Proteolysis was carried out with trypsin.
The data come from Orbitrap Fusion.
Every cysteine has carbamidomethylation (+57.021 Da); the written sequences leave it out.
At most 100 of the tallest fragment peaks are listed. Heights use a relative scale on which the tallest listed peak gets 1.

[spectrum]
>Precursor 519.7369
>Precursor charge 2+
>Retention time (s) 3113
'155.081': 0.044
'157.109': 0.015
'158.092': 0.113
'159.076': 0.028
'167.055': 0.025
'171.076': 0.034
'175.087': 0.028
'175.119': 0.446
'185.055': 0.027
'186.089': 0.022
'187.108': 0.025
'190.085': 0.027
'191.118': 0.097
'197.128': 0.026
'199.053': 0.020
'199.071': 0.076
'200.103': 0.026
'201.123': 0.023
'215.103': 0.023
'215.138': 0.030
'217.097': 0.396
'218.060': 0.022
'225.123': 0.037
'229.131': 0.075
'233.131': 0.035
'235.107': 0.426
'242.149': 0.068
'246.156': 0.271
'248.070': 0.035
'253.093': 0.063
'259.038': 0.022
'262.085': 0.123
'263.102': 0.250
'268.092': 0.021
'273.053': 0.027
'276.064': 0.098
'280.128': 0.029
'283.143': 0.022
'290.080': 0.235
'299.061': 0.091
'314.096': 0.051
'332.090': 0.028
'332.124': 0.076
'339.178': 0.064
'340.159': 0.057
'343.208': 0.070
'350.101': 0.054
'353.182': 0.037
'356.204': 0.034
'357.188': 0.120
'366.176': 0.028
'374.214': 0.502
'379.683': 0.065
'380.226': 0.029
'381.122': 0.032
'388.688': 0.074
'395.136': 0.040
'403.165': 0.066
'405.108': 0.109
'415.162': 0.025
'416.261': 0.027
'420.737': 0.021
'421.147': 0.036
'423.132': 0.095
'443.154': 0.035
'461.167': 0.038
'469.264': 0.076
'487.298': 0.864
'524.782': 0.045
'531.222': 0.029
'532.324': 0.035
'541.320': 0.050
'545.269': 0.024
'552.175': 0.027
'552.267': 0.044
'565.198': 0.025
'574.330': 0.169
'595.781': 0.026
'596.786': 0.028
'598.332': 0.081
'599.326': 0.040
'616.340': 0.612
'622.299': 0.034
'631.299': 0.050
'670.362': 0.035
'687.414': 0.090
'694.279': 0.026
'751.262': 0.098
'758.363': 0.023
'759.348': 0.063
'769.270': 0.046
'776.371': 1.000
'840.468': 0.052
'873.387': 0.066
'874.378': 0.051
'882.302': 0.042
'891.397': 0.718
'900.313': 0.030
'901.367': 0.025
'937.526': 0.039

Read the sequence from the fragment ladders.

Given a precursor m/z of 519.7369 and a charge of 2+, the neutral mass equals 1037.459 Da.

The y-ion series, read from the C-terminus, with a start of 19.018 (water plus a proton):
y1 175.119: +156.101 = R
y2 246.156: +71.037 = A
y3 374.214: +128.058 = Q
y4 487.298: +113.084 = L/I
y5 616.340: +129.042 = E
y6 776.371: +160.031 = C(+57.02)
y7 891.397: +115.026 = D
MH+ exceeds the last y ion by 147.07, corresponding to F

b series, read from the N-terminus, beginning at a proton (1.007):
b2 263.102: +262.095 = tentatively D + F, or M + M, order unknown
b3 423.132: +160.030 = C(+57.02)
b4 552.175: +129.043 = E

Matched to FDCEIQAR, 1037.460 Da calc. The ladders do not distinguish L from I.

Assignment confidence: firm
Ion assignments:
776.371 → y6
487.298 → y4
891.397 → y7
616.340 → y5
374.214 → y3
175.119 → y1
235.107 → a2
246.156 → y2
263.102 → b2
290.080 → CE internal
262.085 → CE-CO internal
357.188 → y3-NH3
158.092 → y1-NH3
405.108 → DCE internal
276.064 → DC internal
423.132 → b3
598.332 → y5-H2O
229.131 → y2-NH3
388.688 → y6^2+
242.149 → IQ internal
873.387 → y7-H2O
403.165 → CEI internal
379.683 → y6-H2O^2+
759.348 → y6-NH3
874.378 → y7-NH3
395.136 → a3
248.070 → DC-CO internal
356.204 → y3-H2O
531.222 → CEIQ internal
552.175 → b4
200.103 → QA internal
758.363 → y6-H2O
157.109 → y1-H2O